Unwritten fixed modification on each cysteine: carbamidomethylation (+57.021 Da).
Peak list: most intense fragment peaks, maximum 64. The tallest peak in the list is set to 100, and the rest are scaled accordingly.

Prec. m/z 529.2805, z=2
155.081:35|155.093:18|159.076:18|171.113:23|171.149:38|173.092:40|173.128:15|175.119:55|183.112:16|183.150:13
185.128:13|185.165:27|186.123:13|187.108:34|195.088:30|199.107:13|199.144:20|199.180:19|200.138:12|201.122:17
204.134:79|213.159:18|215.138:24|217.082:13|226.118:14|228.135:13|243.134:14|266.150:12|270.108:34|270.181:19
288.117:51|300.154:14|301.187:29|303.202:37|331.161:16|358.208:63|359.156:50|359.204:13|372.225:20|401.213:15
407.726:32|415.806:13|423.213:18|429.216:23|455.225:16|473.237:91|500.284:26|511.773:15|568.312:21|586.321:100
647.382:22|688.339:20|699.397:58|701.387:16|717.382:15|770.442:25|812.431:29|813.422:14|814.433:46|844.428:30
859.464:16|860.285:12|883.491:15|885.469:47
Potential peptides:
1. ATDAIIN[Deamidated]GPGK (confidence 0.99)
Mods: deamidation on N7; Formula: C45H76N12O17; Calculated monoisotopic mass: 1056.5451 Da; Precursor mass error: +1.2 ppm; Cleavages seen: 8 of 10; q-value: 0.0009; Neutral mass: 1056.546 Da; Residues whose order the peaks leave open: A1-T2, G10-K11
Interpreted peaks:
b2-H2O	155.081
b2	173.092
int(AI)	185.128
y2-H2O	186.123
y2-NH3	187.108
y2	204.134
int(TD)	217.082
b3-H2O	270.108
b3	288.117
int(DAI)	300.154
y3	301.187
a4	331.161
y4	358.208
b4	359.156
y5	473.237
y6	586.321
y7	699.397
y8	770.442
y9	885.469

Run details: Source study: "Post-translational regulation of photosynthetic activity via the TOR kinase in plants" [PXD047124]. Species sampled: Nicotiana benthamiana. The peptides result from digestion with trypsin. Instrument: Q Exactive, HCD.